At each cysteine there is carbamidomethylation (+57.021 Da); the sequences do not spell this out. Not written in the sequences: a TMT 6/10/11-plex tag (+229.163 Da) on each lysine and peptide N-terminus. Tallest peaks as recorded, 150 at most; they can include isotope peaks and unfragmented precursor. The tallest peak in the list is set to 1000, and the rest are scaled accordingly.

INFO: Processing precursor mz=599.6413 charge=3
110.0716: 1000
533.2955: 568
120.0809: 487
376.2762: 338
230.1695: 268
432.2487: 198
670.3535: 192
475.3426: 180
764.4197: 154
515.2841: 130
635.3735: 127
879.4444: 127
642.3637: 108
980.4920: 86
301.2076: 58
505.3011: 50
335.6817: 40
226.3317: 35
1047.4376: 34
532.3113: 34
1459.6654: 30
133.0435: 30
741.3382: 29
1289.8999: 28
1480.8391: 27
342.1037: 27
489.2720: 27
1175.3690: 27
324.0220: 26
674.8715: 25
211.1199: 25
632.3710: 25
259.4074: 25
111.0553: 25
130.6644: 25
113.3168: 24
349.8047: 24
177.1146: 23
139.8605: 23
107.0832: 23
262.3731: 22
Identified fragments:
| m/z | ion |
|---|---|
| 376.2762 | y1 +K |
| 475.3426 | y2 +V |
| 635.3735 | y3 +C |
| 764.4197 | y4 +E |
| 879.4444 | y5 +D |
| 980.4920 | y6 +T |
| 301.2076 | b1 +A |
| 432.2487 | b2 +M |
| 533.2955 | b3 +T |
| 670.3535 | b4 +H |
| 335.6817 | b4²⁺ |
| 515.2841 | b3-H2O |
| 505.3011 | a3 |
| 642.3637 | a4 |
| 110.0716 | imm H |
| 120.0809 | imm F |
| 133.0435 | imm C(cam) |
| 230.1695 | whole tag |
Rank 1: AMTHFTDECVK, 99%
Mods: only the fixed ones; Calculated mass: 1795.9003 Da; Error: +1.0 ppm; Matched intensity: 87%; Bond coverage: 10 of 10; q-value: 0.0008; Source protein: Serine/threonine-protein kinase TBK1 (TBK1, Q9UHD2); Residues: 597-607; Observed mass: 1795.902 Da; Stretches of unproven order: none

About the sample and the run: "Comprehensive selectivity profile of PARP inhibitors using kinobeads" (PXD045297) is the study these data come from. The sample was sourced from Homo sapiens. Sample conditions: material: lysate mix of HEK293, K-562, HepG2 cells and placenta; method: kinobeads pull-down, TMT labelled. Cleavage enzyme: trypsin.